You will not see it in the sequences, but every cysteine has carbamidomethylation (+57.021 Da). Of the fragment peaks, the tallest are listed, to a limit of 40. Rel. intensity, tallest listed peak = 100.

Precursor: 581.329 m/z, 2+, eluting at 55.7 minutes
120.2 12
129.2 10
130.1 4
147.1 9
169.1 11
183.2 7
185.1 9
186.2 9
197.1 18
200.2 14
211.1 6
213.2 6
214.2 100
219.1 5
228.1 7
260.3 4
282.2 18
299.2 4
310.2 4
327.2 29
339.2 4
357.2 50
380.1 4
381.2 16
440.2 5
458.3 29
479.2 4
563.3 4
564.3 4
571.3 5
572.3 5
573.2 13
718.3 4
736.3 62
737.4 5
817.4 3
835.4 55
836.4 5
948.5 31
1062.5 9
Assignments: y1 147.1, y2 260.3, y3 357.2, y4 458.3, y5 573.2, y6 736.3, y7 835.4, y8 948.5, y9 1062.5, b2 214.2, b3 327.2, y1-H2O 129.2, y3-H2O 339.2, y4-H2O 440.2, y6-H2O 718.3, y7-H2O 817.4, b2-NH3 197.1, b3-NH3 310.2, b5-H2O 571.3, a3 299.2, y6 M+1 737.4, y7 M+1 836.4
Possible peptides:
#1 VNIVYDTPLK (prob. 0.99)
Mods: none | Formula: C54H88N12O16 | Theoretical neutral mass: 1160.6441 Da | Explained intensity: 76% | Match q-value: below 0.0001 | From protein: SH3 fold domain-containing protein (SPN3US_0017, G5DEB0) | Protein positions: 13-22 | Organism: Salmonella phage | Measured neutral mass: 1160.643 Da | Order not fixed by the main ion series: none

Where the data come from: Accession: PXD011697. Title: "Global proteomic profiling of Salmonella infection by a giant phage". This one is from Salmonella phage SPN3US. Experimental condition: material: cells; medium: M9CA medium with glucose. Digestion was done with trypsin. Recorded on Orbitrap Fusion Lumos. Fragment masses are of low resolution, good to about 0.5 m/z.